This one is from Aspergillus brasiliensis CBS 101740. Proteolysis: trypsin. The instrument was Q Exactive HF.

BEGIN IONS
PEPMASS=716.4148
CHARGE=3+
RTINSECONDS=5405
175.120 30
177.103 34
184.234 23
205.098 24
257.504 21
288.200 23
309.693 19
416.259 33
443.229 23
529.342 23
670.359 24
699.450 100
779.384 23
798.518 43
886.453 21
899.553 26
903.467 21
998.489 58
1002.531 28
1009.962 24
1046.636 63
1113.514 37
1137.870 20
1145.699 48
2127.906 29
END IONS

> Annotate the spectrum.
175.120 -> y1+, 288.200 -> y2+, 416.259 -> y4+, 443.229 -> b8-H2O++, 529.342 -> y5+, 670.359 -> b6-H2O+, 699.450 -> y7+, 798.518 -> y8+, 899.553 -> y9+, 903.467 -> b8+, 1002.531 -> b9+, 1046.636 -> y10+, 1145.699 -> y11+

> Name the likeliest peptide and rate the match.
M(+15.99)KADLLNTVVFTVGLLAGLR
Conf.: very high

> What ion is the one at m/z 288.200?
m/z 288.200 is due to y2+, that is, the last 2 residues (LR), charge 1+.

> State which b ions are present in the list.
b8 and b9.